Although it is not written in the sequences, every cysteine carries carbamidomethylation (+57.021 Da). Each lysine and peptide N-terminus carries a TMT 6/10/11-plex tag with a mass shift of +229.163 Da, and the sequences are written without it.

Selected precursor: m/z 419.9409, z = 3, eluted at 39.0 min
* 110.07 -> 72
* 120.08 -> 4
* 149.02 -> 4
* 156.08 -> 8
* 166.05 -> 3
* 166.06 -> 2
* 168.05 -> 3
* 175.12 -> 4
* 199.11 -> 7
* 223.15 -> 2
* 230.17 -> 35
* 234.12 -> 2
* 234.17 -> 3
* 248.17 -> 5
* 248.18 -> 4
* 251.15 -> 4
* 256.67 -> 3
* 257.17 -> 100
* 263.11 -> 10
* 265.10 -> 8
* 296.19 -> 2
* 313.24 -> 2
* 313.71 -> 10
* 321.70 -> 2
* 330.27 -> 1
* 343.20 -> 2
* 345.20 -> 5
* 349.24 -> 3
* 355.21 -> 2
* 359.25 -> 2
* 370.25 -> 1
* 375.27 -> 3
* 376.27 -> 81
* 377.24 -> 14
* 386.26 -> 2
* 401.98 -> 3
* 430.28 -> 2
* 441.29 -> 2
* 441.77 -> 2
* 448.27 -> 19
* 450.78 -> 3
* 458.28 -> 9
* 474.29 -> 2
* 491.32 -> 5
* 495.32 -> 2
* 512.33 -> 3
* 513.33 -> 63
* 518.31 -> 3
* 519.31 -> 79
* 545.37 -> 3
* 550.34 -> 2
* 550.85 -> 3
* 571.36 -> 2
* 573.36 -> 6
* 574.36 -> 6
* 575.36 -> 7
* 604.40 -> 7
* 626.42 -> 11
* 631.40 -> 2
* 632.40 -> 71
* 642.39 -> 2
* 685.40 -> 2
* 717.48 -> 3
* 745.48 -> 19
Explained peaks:
m/z 376.27: y1 +K
m/z 513.33: y2 +H
m/z 257.17: y2²⁺
m/z 626.42: y3 +L
m/z 313.71: y3²⁺
m/z 370.25: y4²⁺ +L
m/z 441.29: y6²⁺ +AA
m/z 377.24: b1 +F
m/z 448.27: b2 +A
m/z 519.31: b3 +A
m/z 632.40: b4 +L
m/z 745.48: b5 +L
m/z 441.77: b6²⁺ +H
m/z 359.25: y1-NH3
m/z 495.32: y2-H2O
m/z 349.24: a1
m/z 491.32: a3
m/z 604.40: a4
m/z 717.48: a5
m/z 223.15: int. LH-CO
m/z 251.15: int. LH
m/z 110.07: imm H
m/z 120.08: imm F
m/z 230.17: tag ion
Ranking:
1. FAALLHK (confidence 99%)
PTMs: only the fixed ones | Theoretical neutral mass: 1256.8011 Da | Error: -0.2 ppm | Matched intensity: 81% | Cleavages seen: 6 of 6 | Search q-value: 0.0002 | From protein: 5-methylthioadenosine/S-adenosylhomocysteine deaminase (mtaD, A0ABX6NE26) | Location: 323-329 | Species: Oceanidesulfovibrio marinus | Residues whose order the peaks leave open: none

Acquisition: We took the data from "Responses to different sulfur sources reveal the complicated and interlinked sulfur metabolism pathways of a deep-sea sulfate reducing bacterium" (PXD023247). This sample is of Oceanidesulfovibrio marinus origin. Sample conditions: run type: fraction series; strain: CS1; material: cells. Peptides were generated by digestion with trypsin. Note that the data were acquired on Q Exactive Plus with HCD fragmentation.